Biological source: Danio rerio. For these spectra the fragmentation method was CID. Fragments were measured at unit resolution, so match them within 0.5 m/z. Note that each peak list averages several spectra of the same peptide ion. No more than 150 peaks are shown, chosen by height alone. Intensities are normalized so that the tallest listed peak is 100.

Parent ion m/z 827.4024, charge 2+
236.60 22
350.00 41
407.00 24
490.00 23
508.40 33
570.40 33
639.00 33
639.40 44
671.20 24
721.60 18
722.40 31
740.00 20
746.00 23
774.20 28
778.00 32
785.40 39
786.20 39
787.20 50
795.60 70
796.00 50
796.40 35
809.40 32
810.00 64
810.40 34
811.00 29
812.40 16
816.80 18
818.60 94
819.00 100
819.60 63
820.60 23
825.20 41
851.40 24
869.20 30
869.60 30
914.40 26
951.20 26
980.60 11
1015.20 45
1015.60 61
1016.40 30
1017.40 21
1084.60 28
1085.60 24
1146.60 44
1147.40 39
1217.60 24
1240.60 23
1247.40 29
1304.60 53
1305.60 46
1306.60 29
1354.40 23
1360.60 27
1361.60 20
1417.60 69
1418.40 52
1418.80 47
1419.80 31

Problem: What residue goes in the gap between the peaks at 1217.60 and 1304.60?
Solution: For a gap of 87.00, the match is serine (S), with residue mass 87.03.

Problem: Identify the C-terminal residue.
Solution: The residue is lysine (K).

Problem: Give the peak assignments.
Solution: 407.00 = y3, 570.40 = y4, 671.20 = y5, 785.40 = y6, 914.40 = y7, 1015.60 = y8, 1146.60 = y9, 1217.60 = y10, 1304.60 = y11, 1417.60 = y12, 778.00 = y13^2, 350.00 = b3, 508.40 = b5, 639.40 = b6, 869.60 = b8, 1084.60 = b10, 1247.40 = b11, 1360.60 = b12, 722.40 = b7-H2O, 851.40 = b8-H2O, 818.60 = prec-H2O^2, 1016.40 = y8 iso1, 1085.60 = b10 iso1, 1147.40 = y9 iso1, 1305.60 = y11 iso1, 1361.60 = b12 iso1, 1418.40 = y12 iso1

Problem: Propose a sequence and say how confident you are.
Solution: VHLSAMTENTYLM(ox)K 99%

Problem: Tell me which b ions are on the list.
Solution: b3, b5, b6, b8, b10, b11 and b12.

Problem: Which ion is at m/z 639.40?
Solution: Ion: b6. m/z: 639.40. Corresponds to the first 6 residues (VHLSAM), charge 1+.

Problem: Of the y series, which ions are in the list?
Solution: y3, y4, y5, y6, y7, y8, y9, y10, y11, y12 and y13.